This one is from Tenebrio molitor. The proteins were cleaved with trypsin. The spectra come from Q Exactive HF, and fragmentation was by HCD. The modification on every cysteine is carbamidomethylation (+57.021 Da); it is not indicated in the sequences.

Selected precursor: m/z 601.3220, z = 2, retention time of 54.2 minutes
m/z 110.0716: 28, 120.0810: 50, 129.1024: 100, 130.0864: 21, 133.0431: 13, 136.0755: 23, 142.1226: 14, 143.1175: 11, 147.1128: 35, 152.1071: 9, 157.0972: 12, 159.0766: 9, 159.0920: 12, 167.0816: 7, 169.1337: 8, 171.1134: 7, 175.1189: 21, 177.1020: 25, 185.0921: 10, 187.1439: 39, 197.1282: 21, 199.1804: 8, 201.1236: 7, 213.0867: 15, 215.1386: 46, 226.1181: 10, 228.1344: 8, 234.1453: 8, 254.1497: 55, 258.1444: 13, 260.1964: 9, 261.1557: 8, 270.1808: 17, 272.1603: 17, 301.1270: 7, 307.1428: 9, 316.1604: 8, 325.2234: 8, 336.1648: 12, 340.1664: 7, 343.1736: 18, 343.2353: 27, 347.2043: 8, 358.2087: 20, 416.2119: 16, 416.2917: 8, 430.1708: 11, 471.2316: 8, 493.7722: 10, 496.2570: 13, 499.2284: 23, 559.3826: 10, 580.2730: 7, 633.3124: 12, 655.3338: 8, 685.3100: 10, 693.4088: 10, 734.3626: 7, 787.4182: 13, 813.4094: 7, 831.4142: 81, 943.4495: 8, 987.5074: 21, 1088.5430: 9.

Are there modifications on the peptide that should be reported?
Negative.

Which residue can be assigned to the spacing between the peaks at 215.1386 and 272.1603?
Measured gap 57.0217 versus residue mass 57.0215: a match to glycine (G).

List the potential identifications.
{"LTGVPTHYWK": "very high"}

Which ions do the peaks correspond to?
110.07 is imm. H | 129.10 is y_1-H2O | 130.09 is y_1-NH3 | 136.08 is imm. Y | 147.11 is y_1 | 157.10 is int(GV) | 159.08 is int(TG) | 159.09 is imm. W | 187.14 is a_2 | 197.13 is b_2-H2O | 215.14 is b_2 | 254.15 is b_3-H2O | 258.14 is int(TGV) | 272.16 is b_3 | 301.13 is int(HY) | 316.16 is y_2-NH3 | 336.16 is int(PTH) | 416.21 is y_6++ | 496.26 is y_3 | 499.23 is int(PTHY) | 633.31 is y_4 | 685.31 is int(PTHYW) | 734.36 is y_5 | 813.41 is y_6-H2O | 831.41 is y_6 | 987.51 is y_8 | 1088.54 is y_9